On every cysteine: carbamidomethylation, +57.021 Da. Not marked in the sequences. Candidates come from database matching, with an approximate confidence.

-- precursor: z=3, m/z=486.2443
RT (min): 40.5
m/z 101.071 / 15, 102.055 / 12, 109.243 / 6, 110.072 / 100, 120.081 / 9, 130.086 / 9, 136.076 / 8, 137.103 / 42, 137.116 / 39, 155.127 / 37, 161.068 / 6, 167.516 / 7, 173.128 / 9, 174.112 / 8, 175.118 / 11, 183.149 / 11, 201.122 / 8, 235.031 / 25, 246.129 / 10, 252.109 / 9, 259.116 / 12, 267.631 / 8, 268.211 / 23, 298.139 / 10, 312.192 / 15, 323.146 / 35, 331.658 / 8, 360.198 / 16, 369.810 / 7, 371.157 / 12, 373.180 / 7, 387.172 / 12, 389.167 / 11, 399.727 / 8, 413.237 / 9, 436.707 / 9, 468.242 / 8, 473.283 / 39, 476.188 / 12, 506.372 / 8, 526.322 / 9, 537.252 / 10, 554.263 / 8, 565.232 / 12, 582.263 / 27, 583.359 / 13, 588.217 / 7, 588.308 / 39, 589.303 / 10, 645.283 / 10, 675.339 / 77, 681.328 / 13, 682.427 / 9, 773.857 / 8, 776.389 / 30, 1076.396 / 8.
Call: QGHSTAVTSDLNAR (0.99)
Chemical formula: C58H97N21O23 | Calculated mass: 1455.7066 Da | Error: +3.1 ppm | From protein: Olfactomedin-like protein 2B (OLFML2B, Q68BL8) | Residues: 354-367 | Precursor neutral mass: 1455.711 Da | Order not fixed by the main ion series: Q1-H3, S4-A6, N12-A13
Assigned peaks: 101.07 a1 | 110.07 Imm-H | 173.13 internal-VT-CO | 175.12 y1 | 201.12 internal-VT | 323.15 b3 | 360.20 y3 | 473.28 y4 | 554.26 a6 | 565.23 b6-NH3 | 582.26 b6 | 588.31 y5 | 675.34 y6 | 681.33 b7 | 776.39 y7

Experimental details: Taxon: Homo sapiens. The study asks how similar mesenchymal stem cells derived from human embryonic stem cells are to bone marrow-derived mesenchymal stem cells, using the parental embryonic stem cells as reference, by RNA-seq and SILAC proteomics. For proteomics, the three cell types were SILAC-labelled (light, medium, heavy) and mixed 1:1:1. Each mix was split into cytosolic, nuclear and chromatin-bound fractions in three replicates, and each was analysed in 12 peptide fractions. The sample: material: cultured cells; method: SILAC triplex (light, medium, heavy), Q Exactive HCD DDA; mixed cell types: embryonic stem cells, embryonic stem cell-derived MSC, bone marrow-derived MSC; extract: cytosolic protein fraction; fraction: 7. Digestion of the proteins employed trypsin. Frag. method: HCD.